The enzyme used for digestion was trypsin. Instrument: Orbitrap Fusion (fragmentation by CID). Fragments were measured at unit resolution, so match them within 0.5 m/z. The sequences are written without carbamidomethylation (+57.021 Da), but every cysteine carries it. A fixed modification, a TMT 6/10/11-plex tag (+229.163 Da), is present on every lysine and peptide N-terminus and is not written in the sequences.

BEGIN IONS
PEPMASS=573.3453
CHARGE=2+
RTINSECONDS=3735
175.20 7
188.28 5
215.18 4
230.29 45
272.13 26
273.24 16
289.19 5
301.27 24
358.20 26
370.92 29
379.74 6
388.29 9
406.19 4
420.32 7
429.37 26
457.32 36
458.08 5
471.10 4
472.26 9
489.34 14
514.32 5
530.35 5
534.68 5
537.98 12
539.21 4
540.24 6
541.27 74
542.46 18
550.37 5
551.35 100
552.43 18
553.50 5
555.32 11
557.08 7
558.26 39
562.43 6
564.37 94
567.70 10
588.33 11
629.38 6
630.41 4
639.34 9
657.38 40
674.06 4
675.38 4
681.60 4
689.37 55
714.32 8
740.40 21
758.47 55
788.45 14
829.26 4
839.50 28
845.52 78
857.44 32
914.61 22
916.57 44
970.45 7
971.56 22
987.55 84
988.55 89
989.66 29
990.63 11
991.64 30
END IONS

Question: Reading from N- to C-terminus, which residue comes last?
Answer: That is arginine (R).

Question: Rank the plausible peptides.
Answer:
* AGVTVTVGGR - confident, 99%

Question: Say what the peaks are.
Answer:
mz,ion
175.20,y1 +R
289.19,y3 +GG
388.29,y4 +V
489.34,y5 +T
588.33,y6 +V
689.37,y7 +T
788.45,y8 +V
845.52,y9 +G
301.27,b1 +A
358.20,b2 +G
457.32,b3 +V
558.26,b4 +T
657.38,b5 +V
758.47,b6 +T
857.44,b7 +V
914.61,b8 +G
971.56,b9 +G
215.18,y2-NH3
272.13,y3-NH3
472.26,y5-NH3
540.24,b4-H2O
639.34,b5-H2O
740.40,b6-H2O
839.50,b7-H2O
429.37,a3
530.35,a4
629.38,a5
564.37,precursor-H2O^2

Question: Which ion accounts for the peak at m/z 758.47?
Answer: What appears at m/z 758.47 is b6, namely the first 6 residues (AGVTVT), charge 1+.